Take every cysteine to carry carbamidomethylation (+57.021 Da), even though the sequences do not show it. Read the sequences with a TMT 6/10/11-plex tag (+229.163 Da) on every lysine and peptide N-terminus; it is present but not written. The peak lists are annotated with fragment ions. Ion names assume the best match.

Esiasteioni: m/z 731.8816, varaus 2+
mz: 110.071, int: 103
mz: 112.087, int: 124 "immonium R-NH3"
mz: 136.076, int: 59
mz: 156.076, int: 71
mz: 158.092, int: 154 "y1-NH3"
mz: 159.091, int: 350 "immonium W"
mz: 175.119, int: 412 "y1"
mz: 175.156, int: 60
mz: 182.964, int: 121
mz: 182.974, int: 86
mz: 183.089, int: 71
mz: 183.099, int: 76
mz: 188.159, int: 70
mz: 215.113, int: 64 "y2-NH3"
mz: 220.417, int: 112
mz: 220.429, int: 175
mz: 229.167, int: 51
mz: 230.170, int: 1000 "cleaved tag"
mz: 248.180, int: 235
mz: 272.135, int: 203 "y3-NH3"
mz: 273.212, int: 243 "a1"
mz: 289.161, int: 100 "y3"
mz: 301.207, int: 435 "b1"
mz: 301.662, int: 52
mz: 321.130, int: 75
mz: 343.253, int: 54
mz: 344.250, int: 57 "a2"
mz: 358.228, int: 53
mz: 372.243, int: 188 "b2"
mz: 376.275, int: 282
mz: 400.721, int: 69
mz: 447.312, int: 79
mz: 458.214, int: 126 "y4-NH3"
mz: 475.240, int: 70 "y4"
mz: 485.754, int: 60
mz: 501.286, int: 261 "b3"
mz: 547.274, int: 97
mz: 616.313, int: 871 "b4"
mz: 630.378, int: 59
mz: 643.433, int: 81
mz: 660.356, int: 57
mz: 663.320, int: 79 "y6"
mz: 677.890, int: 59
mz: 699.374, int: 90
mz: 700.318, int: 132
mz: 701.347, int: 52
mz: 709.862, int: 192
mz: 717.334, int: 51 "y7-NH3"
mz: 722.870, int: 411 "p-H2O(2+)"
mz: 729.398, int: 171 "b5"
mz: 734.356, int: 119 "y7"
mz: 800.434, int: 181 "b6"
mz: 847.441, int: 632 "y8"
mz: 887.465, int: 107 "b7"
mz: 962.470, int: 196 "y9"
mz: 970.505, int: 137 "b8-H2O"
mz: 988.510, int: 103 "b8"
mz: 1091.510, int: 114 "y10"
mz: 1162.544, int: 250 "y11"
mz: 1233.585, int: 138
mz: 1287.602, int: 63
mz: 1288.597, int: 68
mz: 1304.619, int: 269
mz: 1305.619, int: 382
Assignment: AAEDIASTWGGR (confident, 99%)
Modified residues: only the fixed ones; Molecular formula: C60[13C]4H100N17[15N]O21; Calculated monoisotopic mass: 1461.7415 Da; Precursor error: +4.9 ppm; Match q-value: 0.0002; Protein: 2-deoxy-D-gluconate 3-dehydrogenase (DQK91_05255, A0A6P1ZK83); Taxon: Oceanidesulfovibrio marinus; Order taken from the database: none

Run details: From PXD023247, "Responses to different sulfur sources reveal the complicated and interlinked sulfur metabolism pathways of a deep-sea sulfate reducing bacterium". The sample derives from Oceanidesulfovibrio marinus. Recorded for this sample: run type: fraction series; strain: CS1; material: cells. The proteins underwent trypsin digestion. Instrument: Q Exactive Plus (fragmentation by HCD).